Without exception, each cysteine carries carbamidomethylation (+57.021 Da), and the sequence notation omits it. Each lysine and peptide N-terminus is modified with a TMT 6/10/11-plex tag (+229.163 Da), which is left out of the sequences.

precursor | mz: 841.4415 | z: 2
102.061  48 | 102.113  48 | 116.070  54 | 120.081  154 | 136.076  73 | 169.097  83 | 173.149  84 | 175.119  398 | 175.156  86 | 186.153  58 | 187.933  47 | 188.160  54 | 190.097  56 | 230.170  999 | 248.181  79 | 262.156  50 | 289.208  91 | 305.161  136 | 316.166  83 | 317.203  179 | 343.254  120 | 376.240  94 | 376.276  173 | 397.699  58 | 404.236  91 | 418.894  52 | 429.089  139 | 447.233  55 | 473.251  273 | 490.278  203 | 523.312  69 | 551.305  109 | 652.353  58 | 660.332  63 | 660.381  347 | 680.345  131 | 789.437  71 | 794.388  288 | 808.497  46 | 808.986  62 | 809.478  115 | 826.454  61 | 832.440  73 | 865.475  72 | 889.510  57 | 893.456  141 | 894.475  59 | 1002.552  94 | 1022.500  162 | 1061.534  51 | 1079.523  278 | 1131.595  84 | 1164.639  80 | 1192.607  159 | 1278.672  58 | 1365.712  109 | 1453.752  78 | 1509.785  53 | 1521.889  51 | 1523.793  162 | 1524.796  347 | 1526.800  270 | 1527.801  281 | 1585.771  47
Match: SSFENVEGLPAFR [0.99]
Modified residues: only the fixed ones
Chemical formula: C73[13C]4H117N18[15N]O23
Cleavages seen: 10 of 12
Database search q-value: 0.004
Protein's organism: Rattus norvegicus
Precursor neutral mass: 1680.868 Da
Stretches of unproven order: P10-F12
Peak annotations: 120.081: F immonium, 169.097: internal PA, 175.119: y1, 230.170: tag ion, 289.208: a1, 305.161: y2-NH3, 316.166: internal PAF, 317.203: b1, 376.240: a2, 404.236: b2, 473.251: y4-NH3, 490.278: y4, 523.312: a3, 551.305: b3, 652.353: a4, 660.381: y6, 680.345: b4, 789.437: y7, 794.388: b5, 832.440: precursor-H2O²⁺, 893.456: b6, 1002.552: y9, 1022.500: b7, 1079.523: b8, 1131.595: y10, 1192.607: b9

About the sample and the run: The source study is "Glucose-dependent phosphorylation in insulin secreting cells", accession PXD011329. The sample material stems from Rattus norvegicus. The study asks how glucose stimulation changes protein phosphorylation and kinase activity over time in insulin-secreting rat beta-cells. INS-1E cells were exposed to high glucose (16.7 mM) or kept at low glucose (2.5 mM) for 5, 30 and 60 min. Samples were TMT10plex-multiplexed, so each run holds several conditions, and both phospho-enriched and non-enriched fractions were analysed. Cleaved with trypsin. Measured on LTQ Orbitrap Elite.